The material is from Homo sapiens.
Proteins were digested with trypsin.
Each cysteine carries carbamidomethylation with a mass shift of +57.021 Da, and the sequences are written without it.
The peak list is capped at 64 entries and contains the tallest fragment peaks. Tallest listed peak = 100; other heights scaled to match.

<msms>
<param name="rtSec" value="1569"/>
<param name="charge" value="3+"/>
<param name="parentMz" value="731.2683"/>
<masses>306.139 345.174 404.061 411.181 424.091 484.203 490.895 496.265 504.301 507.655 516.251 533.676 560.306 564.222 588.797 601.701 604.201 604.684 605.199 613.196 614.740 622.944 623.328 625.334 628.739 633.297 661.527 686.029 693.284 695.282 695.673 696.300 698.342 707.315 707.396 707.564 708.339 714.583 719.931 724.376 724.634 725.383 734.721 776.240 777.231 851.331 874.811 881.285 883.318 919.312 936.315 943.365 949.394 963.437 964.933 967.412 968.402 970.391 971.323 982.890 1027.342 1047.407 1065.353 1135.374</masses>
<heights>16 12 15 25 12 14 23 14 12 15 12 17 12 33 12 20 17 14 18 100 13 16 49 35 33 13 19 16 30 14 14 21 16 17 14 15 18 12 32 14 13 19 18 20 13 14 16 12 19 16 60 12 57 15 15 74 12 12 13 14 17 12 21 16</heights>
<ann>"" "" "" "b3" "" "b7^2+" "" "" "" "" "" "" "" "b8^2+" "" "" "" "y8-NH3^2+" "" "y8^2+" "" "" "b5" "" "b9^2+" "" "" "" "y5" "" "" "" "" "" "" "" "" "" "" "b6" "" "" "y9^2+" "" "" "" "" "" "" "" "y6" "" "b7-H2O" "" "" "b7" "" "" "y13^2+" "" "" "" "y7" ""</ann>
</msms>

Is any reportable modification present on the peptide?
Yes, modified as follows: phosphorylation on Y7 and phosphorylation on Y10.

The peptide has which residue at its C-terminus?
Lysine (K)

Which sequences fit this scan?
LHCIVTY(ph)CEY(ph)CQEEK
Confidence: very high, 99%

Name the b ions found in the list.
b3, b5, b6, b7, b8 and b9.